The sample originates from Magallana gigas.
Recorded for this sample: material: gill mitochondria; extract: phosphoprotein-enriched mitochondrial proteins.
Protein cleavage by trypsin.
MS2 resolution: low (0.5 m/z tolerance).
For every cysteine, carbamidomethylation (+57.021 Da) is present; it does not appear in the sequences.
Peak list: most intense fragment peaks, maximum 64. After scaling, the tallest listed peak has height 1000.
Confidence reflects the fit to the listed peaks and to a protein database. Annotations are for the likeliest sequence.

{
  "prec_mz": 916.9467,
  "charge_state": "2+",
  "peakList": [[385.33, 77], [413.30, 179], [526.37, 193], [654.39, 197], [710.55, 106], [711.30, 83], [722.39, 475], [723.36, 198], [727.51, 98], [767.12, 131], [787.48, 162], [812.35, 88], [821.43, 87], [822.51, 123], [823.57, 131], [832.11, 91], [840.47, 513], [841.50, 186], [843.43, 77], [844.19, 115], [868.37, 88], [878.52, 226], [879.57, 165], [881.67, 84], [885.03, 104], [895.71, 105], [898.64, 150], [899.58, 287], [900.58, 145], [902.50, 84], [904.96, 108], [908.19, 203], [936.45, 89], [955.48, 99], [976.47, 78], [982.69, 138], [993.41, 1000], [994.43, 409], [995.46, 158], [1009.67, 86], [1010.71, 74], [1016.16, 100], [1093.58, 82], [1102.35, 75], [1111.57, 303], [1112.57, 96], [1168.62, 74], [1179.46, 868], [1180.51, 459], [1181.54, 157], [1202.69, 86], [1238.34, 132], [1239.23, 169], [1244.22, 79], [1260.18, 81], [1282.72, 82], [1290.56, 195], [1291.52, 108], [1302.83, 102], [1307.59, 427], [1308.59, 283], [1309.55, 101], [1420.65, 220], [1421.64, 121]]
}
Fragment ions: y_7 722.39, y_8 821.43, y_9 878.52, y_10 993.41, y_11 1179.46, y_12 1307.59, y_13 1420.65, y_15^2+ 832.11, b_4 413.30, b_5 526.37, b_6 654.39, b_7 840.47, b_8 955.48, b_10 1111.57, b_11 1168.62, y_10-NH3 976.47, y_12-NH3 1290.56, b_7-H2O 822.51, b_10-H2O 1093.58, a_4 385.33, p-H2O^2+ 908.19, y_7 isotope 723.36, b_7 isotope 841.50, y_10 isotope 994.43, b_10 isotope 1112.57, y_11 isotope 1180.51, y_12-NH3 isotope 1291.52, y_12 isotope 1308.59, y_13 isotope 1421.64
Putative IDs:
1. GLEIIQWN[Deamidated]GVGSNGMEK 98%
PTMs: deamidation on N8
Chemical formula: C79H125N21O27S
Calculated monoisotopic mass: 1831.8774 Da
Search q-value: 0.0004
Precursor neutral mass: 1831.879 Da
Order not fixed by the main ion series: G1-L2, E3-I4, S12-K17